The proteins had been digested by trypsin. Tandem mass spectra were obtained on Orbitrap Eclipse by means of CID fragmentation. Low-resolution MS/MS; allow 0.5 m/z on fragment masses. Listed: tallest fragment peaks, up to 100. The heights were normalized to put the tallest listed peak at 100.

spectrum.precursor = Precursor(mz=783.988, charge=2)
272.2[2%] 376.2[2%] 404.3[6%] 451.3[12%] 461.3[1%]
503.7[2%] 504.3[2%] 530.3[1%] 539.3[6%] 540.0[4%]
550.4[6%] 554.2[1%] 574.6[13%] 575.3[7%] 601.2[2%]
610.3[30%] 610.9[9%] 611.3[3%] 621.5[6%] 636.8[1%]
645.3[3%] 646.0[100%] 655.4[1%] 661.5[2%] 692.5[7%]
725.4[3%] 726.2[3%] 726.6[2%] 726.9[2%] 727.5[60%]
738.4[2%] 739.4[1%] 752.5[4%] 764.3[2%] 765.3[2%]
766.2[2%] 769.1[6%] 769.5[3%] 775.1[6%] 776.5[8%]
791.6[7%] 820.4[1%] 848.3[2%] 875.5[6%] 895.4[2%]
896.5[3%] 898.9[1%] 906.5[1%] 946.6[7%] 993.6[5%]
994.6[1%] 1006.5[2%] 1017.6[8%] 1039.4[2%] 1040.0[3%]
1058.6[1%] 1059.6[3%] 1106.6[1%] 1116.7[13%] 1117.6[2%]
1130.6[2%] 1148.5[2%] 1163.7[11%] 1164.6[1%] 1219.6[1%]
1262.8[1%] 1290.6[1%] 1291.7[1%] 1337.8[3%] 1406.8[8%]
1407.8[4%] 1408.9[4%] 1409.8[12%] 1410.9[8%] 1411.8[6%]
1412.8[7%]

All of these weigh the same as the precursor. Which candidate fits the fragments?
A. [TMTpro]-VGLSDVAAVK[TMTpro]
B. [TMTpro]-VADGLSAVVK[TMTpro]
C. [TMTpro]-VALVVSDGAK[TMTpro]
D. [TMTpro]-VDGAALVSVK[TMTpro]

A, sequence [TMTpro]-VGLSDVAAVK[TMTpro]. Matched b and y ions: 19 for A, 7 for B, 4 for C and 7 for D.

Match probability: 0.99
Ion assignments:
mz,ion
451.3,y1
550.4,y2
621.5,y3
692.5,y4
791.6,y5
993.6,y7
1163.7,y9
404.3,b1
661.5,b4
776.5,b5
875.5,b6
946.6,b7
1017.6,b8
1116.7,b9
376.2,a1
775.1,precursor-H2O++
994.6,y7 13C
1117.6,b9 13C
1164.6,y9 13C